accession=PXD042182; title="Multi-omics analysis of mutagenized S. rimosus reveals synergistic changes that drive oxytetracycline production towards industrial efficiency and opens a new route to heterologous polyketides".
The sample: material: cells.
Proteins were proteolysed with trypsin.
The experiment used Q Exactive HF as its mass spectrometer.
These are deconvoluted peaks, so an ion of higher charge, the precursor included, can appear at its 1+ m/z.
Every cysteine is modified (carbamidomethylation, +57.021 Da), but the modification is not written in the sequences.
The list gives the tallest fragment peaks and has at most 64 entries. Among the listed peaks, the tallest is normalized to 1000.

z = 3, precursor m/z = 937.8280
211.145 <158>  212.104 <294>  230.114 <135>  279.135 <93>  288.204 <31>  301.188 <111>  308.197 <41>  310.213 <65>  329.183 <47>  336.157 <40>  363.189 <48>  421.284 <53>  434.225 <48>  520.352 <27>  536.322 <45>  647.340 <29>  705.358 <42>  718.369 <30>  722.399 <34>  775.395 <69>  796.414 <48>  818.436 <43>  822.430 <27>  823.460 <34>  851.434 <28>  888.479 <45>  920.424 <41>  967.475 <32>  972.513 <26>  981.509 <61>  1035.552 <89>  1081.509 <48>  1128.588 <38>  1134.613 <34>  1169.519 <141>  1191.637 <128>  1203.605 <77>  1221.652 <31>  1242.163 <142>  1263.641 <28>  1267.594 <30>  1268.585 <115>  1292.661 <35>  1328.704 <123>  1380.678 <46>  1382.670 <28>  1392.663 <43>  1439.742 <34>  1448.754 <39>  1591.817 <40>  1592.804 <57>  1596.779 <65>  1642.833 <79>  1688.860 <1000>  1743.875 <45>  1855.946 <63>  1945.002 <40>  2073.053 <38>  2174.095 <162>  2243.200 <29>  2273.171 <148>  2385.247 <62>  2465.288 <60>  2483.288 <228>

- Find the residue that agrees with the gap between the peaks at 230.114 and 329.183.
  The two peaks differ by 99.069; this matches valine (V), residue mass 99.068.

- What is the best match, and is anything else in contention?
  ASAVPLVTESLTWQHGVFLGANVASEK
Confidence: 0.99

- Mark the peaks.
  internal PL	211.145
b3-18	212.104
b3	230.114
a4	301.188
internal VPL	310.213
b4	329.183
y3	363.189
y4	434.225
y6	647.340
y7	718.369
y8	775.395
y9	888.479
y18^2+	972.513
y10	1035.552
y21-17^2+	1128.588
y11	1134.613
y12	1191.637
y23^2+	1242.163
y13	1328.704
y14-17	1439.742
y15	1642.833
y16	1743.875
y19	2073.053
y20	2174.095
y21	2273.171
y23-18	2465.288
y23	2483.288

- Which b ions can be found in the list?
  b3 and b4.

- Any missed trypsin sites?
  No site was missed.

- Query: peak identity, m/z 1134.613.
  The signal at m/z 1134.613 corresponds to y11, namely the last 11 residues (VFLGANVASEK), charge 1+.